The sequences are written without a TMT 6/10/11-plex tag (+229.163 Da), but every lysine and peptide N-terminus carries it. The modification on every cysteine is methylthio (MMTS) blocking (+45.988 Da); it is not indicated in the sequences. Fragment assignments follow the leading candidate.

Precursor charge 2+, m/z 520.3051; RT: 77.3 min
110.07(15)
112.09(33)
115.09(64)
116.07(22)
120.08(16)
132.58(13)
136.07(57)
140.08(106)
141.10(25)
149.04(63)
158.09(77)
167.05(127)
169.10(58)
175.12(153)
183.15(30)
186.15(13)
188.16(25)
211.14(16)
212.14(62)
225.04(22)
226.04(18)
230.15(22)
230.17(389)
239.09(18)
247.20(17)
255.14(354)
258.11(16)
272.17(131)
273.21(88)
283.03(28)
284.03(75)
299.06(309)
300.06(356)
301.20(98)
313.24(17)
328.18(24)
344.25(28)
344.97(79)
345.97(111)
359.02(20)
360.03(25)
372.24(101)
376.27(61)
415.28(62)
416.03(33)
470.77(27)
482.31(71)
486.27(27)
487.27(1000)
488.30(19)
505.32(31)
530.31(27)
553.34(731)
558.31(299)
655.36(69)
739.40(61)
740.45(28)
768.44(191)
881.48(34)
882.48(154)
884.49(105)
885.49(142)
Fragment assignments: b3 = 487.27, y5 = 553.34, tag ion = 230.17, y2-NH3 = 255.14, b4 = 558.31, b6 = 768.44, y1 = 175.12, y2 = 272.17, b2 = 372.24, b1 = 301.20, a1 = 273.21, y1-NH3 = 158.09, y4 = 482.31, b5 = 655.36, y7 = 739.40, internal AP = 169.10, imm(R-NH3) = 112.09, internal PL-CO = 183.15, a6 = 740.45, a2 = 344.25, a4 = 530.31, internal AP-CO = 141.10, internal PL = 211.14, internal ADA = 258.11
Possible peptides:
#1 AADAPLPR (near certain, 99%)
Chemical formula: C43[13C]4H79N12[15N]O13; Monoisotopic mass: 1038.6025 Da; Precursor mass error: -6.6 ppm; Explained intensity: 63%; Backbone bonds with an ion: 7 of 7; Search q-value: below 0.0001; Measured neutral mass: 1038.596 Da

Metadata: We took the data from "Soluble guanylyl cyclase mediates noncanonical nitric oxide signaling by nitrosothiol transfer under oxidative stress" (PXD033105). Organisms in this study: Mus musculus and Rattus norvegicus. Digestion: trypsin. Recorded on Q Exactive HF.